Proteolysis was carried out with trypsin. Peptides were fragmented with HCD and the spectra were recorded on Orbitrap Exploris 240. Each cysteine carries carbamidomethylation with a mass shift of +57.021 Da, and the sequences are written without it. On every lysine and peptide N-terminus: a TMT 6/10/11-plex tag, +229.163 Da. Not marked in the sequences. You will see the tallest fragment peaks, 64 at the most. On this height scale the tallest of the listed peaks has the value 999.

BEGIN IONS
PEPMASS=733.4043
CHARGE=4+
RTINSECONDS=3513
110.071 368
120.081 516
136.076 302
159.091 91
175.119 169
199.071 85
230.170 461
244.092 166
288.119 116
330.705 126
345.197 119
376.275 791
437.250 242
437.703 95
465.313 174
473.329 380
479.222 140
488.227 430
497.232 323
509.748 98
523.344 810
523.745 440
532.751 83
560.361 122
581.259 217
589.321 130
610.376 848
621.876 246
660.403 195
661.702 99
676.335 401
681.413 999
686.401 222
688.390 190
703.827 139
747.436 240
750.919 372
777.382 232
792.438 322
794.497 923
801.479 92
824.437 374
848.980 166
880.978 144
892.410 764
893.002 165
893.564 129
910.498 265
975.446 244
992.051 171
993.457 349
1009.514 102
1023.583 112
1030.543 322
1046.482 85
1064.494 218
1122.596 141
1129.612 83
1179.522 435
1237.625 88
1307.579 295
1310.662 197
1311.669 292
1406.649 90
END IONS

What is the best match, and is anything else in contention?
LKTQPTDEEM[Oxidation]LFIYSHFK (prob. 99%)

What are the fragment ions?
110.071 (immonium H); 120.081 (immonium F); 136.076 (immonium Y); 230.170 (intact tag); 330.705 (y3++); 376.275 (y1); 465.313 (b4++); 523.344 (y2); 621.876 (b7++); 660.403 (y3); 686.401 (b8++); 747.436 (y4); 750.919 (b9++); 824.437 (b10++); 880.978 (b11++); 910.498 (y5); 1023.583 (y6)
Further peaks fit a co-eluting peptide: ETTDTDTADQVIASFK, charge 3, m/z 734.05; its peaks: 610.376 (y3); 676.335 (b4); 681.413 (y4); 777.382 (b5); 794.497 (y5); 892.410 (b6); 893.564 (y6); 993.457 (b7); 1064.494 (b8); 1179.522 (b9); 1307.579 (b10); 1406.649 (b11)